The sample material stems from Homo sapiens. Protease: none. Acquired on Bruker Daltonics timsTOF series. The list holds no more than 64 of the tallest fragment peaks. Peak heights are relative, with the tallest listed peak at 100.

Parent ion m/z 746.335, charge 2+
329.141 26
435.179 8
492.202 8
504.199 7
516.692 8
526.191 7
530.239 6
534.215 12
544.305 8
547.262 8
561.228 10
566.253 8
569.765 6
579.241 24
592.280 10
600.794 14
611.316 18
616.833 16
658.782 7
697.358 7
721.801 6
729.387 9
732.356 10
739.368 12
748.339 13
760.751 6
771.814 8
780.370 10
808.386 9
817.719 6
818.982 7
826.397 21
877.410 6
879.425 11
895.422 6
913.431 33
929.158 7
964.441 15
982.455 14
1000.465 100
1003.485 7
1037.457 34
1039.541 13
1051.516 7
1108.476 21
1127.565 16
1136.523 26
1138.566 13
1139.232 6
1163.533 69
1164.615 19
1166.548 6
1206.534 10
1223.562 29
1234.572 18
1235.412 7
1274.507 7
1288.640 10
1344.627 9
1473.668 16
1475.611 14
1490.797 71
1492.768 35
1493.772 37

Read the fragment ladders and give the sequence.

The precursor ion at m/z 746.335 carries charge 2+, so its neutral mass is 1490.655 Da.

y series, reading in from the C-terminus, initial value water plus a proton (19.018):
y? 611.316: +592.298 = an open gap
y? 739.368: +128.052 = Q
y? 826.397: +87.029 = S
y? 913.431: +87.034 = S
y? 1000.465: +87.034 = S
y? 1163.533: +163.068 = Y
y? 1234.572: +71.039 = A
Remaining mass between the last y ion and MH+: 257.09 = a gap that may be E + Q (this step gives no order)

b ladder, read from the N-terminal end, beginning with a proton (1.007):
b? 329.141: +328.134 = an open gap
b? 492.202: +163.061 = Y
b? 579.241: +87.039 = S
b? 1037.457: +458.216 = an open gap
b? 1136.523: +99.066 = V
b? 1223.562: +87.039 = S
Remaining mass between the last b ion and MH+ - H2O: 250.09 = a gap that may be C + F, or S + Y (this step gives no order)

Across the two ladders, b 1037.457 to the complement of y 611.316: 156.10 = R

Reading, N- to C-terminus: {257.09}AYSSSQRVS{250.09} (unresolved stretches are given as masses).

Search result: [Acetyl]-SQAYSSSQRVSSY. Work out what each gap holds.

257.09 Da is [Acetyl]-SQ, whose residues add up to 257.101.
250.09 Da is SY, whose residues add up to 250.095.
Whole peptide: calculated 1490.664 Da, measured 1490.655.

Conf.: almost certain, 99%
What each peak is: 611.316 y(5), 739.368 y(6), 826.397 y(7), 913.431 y(8), 1000.465 y(9), 1163.533 y(10), 1234.572 y(11), 329.141 b(3), 492.202 b(4), 579.241 b(5), 1037.457 b(9), 1136.523 b(10), 1223.562 b(11), 808.386 y(7)-H2O, 895.422 y(8)-H2O, 982.455 y(9)-H2O, 1344.627 y(12)-H2O, 561.228 b(5)-H2O, 1206.534 b(11)-NH3